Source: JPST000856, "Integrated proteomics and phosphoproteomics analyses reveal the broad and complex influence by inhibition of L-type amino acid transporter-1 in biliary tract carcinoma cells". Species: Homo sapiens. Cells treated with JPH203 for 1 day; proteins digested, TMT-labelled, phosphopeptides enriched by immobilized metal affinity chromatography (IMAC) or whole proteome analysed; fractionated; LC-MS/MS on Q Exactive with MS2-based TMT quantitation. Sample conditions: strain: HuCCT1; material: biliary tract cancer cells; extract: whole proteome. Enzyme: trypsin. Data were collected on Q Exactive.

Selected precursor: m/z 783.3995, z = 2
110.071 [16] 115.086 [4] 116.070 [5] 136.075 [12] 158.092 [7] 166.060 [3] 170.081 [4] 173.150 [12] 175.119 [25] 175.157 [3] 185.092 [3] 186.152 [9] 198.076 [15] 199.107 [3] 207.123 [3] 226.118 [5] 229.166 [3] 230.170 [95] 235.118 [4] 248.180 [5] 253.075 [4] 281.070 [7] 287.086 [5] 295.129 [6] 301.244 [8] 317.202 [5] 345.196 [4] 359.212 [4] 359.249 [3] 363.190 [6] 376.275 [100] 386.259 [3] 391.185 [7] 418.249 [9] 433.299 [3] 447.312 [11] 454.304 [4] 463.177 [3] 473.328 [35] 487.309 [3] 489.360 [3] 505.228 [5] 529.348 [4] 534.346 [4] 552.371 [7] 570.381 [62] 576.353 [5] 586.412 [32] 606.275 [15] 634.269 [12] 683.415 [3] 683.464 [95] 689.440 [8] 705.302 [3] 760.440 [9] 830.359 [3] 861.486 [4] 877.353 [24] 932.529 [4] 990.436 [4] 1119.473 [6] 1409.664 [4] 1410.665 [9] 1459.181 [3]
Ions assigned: 376.275: y1 +K[TMT6plex], 447.312: y2 +A, 576.353: y3 +E, 689.440: y4 +I, 861.486: y6 +GD, 932.529: y7 +A, 505.228: b2 +[TMT6plex]-C[Carbamidomethyl]N[Deamidated], 634.269: b3 +E, 705.302: b4 +A, 877.353: b6 +GD, 990.436: b7 +I, 1119.473: b8 +E, 359.249: y1-NH3, 606.275: a3, 230.170: cleaved tag
Putative IDs: {"[TMT6plex]-C[Carbamidomethyl]N[Deamidated]EAGDIEAK[TMT6plex]": 0.98}
Modifications: a TMT 6/10/11-plex tag on the N-terminus, carbamidomethylation on C1, deamidation on N2 and a TMT 6/10/11-plex tag on K10 | Calculated monoisotopic mass: 1564.7809 Da | Precursor error: +2.3 ppm | Intensity explained: 38% | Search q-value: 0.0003 | From protein: Protein FRG1 (FRG1, Q14331) | Location: 159-168 | Order taken from the database: C1-N2, G5-D6